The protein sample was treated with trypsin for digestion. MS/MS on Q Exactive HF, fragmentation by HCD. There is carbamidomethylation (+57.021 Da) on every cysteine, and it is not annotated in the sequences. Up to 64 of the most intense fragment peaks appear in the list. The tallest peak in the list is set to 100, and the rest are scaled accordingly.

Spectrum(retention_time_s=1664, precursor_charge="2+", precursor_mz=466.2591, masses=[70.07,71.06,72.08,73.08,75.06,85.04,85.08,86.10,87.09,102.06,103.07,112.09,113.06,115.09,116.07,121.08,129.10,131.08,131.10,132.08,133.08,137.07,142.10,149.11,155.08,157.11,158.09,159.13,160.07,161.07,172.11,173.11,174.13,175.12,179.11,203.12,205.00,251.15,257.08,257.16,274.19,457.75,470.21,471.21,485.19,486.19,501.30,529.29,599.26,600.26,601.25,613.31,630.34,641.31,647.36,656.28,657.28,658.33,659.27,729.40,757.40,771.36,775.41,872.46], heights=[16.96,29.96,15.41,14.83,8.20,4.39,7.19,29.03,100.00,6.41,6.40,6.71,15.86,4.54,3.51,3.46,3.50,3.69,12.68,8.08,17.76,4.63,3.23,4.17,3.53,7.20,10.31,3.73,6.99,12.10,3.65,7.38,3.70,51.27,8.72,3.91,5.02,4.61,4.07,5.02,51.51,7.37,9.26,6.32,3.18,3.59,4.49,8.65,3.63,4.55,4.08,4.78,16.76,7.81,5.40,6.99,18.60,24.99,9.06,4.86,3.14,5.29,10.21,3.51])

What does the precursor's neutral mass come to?
That works out to 930.504 Da: (m/z − 1.00728) × 2.

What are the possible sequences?
RGAPFEVR
Confidence: almost certain

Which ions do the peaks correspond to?
70.07 Imm-P, 72.08 Imm-V, 102.06 Imm-E, 112.09 Imm-R-NH3, 157.11 y1-H2O+, 158.09 y1-NH3+, 175.12 y1+, 257.16 y2-NH3+, 274.19 y2+, 457.75 prec-NH3++, 501.30 a5+, 529.29 b5+, 630.34 y5-NH3+, 641.31 b6-NH3+, 647.36 y5+, 658.33 b6+, 729.40 a7+, 757.40 b7+, 775.41 y7+

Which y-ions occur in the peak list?
y1, y2, y5 and y7.

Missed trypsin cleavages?
Yes; the enzyme missed 1, after R1.